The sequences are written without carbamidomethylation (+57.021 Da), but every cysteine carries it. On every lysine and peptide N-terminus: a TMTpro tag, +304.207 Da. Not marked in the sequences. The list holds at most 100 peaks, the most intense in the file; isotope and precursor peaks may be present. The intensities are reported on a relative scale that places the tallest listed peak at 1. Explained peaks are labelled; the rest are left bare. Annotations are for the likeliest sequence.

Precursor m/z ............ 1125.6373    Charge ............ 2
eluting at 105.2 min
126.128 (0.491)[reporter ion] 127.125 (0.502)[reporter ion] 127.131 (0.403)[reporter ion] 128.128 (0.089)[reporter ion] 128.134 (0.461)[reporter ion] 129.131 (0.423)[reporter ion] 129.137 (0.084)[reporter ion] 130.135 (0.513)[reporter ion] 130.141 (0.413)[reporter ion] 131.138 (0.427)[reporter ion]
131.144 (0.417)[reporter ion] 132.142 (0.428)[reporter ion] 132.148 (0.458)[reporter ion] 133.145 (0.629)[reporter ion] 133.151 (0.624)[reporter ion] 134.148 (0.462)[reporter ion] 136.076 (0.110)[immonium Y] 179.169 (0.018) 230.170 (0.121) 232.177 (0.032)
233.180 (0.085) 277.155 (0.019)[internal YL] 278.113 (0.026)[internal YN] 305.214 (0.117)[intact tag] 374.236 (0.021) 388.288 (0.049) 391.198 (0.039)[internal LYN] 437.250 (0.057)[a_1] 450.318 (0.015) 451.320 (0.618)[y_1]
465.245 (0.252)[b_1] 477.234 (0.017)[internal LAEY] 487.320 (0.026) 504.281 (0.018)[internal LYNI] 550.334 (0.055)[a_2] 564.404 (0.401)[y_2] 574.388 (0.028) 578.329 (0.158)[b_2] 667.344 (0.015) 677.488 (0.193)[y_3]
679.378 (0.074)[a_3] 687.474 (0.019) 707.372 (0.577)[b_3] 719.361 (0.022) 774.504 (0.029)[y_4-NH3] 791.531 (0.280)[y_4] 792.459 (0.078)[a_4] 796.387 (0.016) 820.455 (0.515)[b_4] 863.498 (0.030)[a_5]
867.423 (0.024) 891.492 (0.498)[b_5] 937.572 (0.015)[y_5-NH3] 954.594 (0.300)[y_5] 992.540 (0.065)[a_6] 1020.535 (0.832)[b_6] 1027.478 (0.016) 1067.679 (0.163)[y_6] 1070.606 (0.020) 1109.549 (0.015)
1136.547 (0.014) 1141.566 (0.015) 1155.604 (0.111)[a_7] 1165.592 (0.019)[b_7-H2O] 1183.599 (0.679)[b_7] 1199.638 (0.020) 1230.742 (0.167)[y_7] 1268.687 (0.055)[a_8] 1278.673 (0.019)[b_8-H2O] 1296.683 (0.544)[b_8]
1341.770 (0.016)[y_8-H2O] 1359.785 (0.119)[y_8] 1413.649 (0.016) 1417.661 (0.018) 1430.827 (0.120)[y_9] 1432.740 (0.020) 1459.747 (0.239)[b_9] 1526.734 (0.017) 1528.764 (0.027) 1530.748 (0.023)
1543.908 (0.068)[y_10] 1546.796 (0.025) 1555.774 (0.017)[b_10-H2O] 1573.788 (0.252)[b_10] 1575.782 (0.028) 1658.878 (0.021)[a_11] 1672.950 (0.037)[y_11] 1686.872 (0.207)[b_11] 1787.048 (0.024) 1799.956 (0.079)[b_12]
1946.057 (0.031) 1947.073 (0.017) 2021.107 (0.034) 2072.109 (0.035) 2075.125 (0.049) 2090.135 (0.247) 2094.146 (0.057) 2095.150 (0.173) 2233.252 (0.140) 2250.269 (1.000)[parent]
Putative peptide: CLELAEYLYNIIK 99%
Molecular formula: C92[13C]14H170N18[15N]4O28S | Matched intensity: 91% | Backbone bonds with an ion: 12 of 12 | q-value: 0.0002 | Source protein: Glutamate decarboxylase 2 (Gad2, Q05683)

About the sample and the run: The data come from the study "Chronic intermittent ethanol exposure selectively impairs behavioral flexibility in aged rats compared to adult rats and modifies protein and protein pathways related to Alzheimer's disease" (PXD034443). The specimen is from Rattus norvegicus. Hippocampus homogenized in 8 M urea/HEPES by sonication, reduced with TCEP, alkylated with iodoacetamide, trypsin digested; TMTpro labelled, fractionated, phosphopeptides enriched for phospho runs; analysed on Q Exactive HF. Sample details: material: hippocampus; time: young adult (8 weeks old at start); tmt mix: ethanol gavage and water gavage rats; fraction: 16. The peptides come from proteins digested with trypsin. Mass spectrometer used: Q Exactive HF.